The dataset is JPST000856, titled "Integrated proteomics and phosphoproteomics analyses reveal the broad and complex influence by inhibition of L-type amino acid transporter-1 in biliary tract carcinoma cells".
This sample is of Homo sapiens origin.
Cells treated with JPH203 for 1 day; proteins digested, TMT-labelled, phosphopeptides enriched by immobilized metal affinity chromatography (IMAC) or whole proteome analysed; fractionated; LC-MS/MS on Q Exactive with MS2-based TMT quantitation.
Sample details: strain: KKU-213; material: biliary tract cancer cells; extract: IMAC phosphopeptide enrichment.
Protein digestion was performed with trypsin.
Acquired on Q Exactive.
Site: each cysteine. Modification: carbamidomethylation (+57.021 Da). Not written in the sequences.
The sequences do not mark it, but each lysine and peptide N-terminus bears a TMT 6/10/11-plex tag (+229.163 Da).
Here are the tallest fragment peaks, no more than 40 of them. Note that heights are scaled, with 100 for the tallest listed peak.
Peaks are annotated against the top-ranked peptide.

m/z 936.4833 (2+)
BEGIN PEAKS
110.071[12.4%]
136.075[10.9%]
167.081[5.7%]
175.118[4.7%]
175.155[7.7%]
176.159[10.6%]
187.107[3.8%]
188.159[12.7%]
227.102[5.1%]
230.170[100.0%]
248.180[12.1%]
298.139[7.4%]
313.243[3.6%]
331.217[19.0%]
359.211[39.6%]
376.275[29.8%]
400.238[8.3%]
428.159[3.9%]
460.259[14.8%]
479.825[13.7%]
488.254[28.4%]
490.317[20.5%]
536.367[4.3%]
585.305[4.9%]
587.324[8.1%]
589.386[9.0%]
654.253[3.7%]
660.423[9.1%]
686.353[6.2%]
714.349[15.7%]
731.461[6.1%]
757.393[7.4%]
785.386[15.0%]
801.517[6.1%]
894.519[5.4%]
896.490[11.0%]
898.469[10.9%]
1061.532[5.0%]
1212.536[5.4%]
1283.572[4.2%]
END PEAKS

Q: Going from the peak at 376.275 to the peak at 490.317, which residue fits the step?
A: Peak-to-peak difference 114.042; matches asparagine (N), residue mass 114.043.

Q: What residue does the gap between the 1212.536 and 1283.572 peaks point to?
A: The step is 71.036; alanine (A) has residue mass 71.037 and matches it.

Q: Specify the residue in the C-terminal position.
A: K, lysine.

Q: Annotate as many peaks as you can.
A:
376.275: y(1) +K
490.317: y(2) +N
589.386: y(3) +V
660.423: y(4) +A
731.461: y(5) +A
359.211: b(1) +E
488.254: b(2) +E
585.305: b(3) +P
714.349: b(4) +E
785.386: b(5) +A
898.469: b(6) +L
1212.536: b(8) +Y[+79.9663]A
1283.572: b(9) +A
331.217: a(1)
460.259: a(2)
686.353: a(4)
757.393: a(5)
227.102: internal EP
298.139: internal PEA
428.159: internal ALY[+79.9663]
654.253: internal PEALY[+79.9663]
136.075: immonium Y
230.170: intact tag

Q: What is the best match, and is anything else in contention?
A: EEPEALY[+79.9663]AAVNK (confident)

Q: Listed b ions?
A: b1, b2, b3, b4, b5, b6, b8 and b9.

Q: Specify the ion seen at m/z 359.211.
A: The peak at m/z 359.211 belongs to b(1), i.e. the first residue (E), charge 1+.

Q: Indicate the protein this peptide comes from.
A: Intersectin-2 (ITSN2, Q9NZM3), residues 962 to 973.

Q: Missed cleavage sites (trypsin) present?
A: It has none.